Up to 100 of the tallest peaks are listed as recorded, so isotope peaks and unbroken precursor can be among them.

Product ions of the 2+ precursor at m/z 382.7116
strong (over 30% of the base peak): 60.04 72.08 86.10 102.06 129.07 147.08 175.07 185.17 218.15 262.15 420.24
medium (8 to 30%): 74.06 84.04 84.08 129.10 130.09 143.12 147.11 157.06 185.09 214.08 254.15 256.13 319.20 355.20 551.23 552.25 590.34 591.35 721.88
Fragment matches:
147.11  y1
218.15  y2
319.20  y3
420.24  y4
590.34  y6
175.07  b2
129.10  y1-18
130.09  y1-17
157.06  b2-18
214.08  b3-18
60.04  a1
147.08  a2
74.06  imm. T
84.08  imm. K-17
86.10  imm. L/I
591.35  y6 isotope
Best hit: SSGITTAK
Match confidence: 99%
Runners-up: none close
PTMs: none
Molecular formula: C31H57N9O13
Bonds covered: 5 of 7
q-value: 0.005
Taxon: Streptococcus pneumoniae
Observed mass: 763.409 Da
Order taken from the database: G3-I4

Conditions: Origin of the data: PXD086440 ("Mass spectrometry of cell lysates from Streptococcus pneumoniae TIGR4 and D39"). Species listed for the study: Streptococcus pneumoniae TIGR4 and Streptococcus pneumoniae D39. The digesting enzyme was trypsin. Instrument: Q Exactive HF; fragmentation: HCD.